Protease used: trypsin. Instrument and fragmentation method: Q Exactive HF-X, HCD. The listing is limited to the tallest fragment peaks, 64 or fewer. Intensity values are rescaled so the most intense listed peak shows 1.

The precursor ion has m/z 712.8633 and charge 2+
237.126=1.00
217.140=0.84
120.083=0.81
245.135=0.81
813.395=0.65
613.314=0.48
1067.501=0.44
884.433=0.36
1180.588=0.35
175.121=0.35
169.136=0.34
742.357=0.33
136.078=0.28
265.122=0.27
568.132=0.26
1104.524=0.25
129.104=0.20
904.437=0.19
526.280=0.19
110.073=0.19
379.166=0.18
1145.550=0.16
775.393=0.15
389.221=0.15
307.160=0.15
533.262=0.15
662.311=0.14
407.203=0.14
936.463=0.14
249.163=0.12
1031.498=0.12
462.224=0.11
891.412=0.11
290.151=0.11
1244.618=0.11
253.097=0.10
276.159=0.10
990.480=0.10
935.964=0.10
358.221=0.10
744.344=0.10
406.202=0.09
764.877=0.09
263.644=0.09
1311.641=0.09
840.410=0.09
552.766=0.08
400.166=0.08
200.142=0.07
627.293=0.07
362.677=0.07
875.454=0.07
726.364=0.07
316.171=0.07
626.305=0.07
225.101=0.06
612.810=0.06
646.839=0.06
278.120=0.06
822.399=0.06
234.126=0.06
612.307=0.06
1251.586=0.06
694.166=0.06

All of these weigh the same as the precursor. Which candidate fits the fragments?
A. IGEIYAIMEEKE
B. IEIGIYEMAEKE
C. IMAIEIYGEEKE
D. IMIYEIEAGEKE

IMIYEIEAGEKE (D).

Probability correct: 0.99
Annotation:
m/z 136.078: Imm-Y
m/z 217.140: a2
m/z 245.135: b2
m/z 276.159: y2
m/z 358.221: b3
m/z 406.202: int IYE
m/z 462.224: y4
m/z 533.262: y5
m/z 662.311: y6
m/z 775.393: y7
m/z 904.437: y8
m/z 1067.501: y9
m/z 1180.588: y10
m/z 1311.641: y11
Probable co-eluting peptide: TYNIDHFVNFAAESHVDR (3+, m/z 712.35): y1 175.121, b2 265.122, y2 290.151, b3 379.166, y3 389.221, y4 526.280, y5 613.314, y6 742.357, b6 744.344, y7 813.395, y8 884.433, b7 891.412, b8 990.480, y9 1031.498, b9 1104.524, y10 1145.550, y11 1244.618